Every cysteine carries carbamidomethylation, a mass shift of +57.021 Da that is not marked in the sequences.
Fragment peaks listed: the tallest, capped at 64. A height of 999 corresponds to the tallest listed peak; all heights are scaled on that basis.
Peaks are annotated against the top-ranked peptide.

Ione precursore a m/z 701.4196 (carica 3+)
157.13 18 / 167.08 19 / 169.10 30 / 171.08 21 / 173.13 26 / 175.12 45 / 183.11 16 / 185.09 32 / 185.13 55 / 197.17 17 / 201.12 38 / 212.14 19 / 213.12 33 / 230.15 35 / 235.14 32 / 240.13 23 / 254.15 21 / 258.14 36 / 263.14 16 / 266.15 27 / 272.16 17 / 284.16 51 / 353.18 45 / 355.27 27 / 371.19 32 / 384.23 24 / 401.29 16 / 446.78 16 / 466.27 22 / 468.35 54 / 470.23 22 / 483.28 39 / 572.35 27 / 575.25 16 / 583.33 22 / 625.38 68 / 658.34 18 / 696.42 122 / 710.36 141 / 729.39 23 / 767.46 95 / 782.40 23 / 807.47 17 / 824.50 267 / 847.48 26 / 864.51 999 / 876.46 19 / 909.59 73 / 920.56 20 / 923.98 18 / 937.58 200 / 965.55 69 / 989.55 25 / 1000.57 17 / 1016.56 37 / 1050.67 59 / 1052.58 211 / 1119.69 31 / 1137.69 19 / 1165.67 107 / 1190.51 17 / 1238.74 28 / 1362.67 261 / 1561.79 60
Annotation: y1 +R at 175.12, y3 +II at 401.29, y5 +SH at 625.38, y6 +A at 696.42, y7 +A at 767.46, y7²⁺ at 384.23, y8 +P at 864.51, y9 +T at 965.55, y9²⁺ at 483.28, y10 +S at 1052.58, y11 +L at 1165.67, b3 +KLL at 355.27, b4 +I at 468.35, b8 at 824.50, b9 +I at 937.58, b10 +L at 1050.67, b11 +S at 1137.69, b12 +T at 1238.74, y8-NH3 at 847.48, b8-NH3 at 807.47, b9-NH3 at 920.56, b11-H2O at 1119.69, a9 at 909.59, internal PA at 169.10, internal LS-CO at 173.13, internal LS-H2O at 183.11, internal LS at 201.12, internal PAA at 240.13
Shortlist:
1. KLLIGQNGILSTPAASHIIR - 99%
Precursor mass error: -0.1 ppm; Explained intensity: 68%; Protein: Phosphoglucomutase (BJF96_g7742, A0A2J8FEV0); Measured neutral mass: 2101.237 Da

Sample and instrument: Species sampled: Verticillium dahliae JR2. Conditions of this sample: strain: JR2; material: mycelium; medium: simulated xylem medium; time: 2 days; extract: GFP pull-down eluate. Proteins were cut into peptides with trypsin. Spectra were acquired on Q Exactive HF. Multiply charged fragments may be listed at their singly charged m/z, since the data were charge-deconvoluted.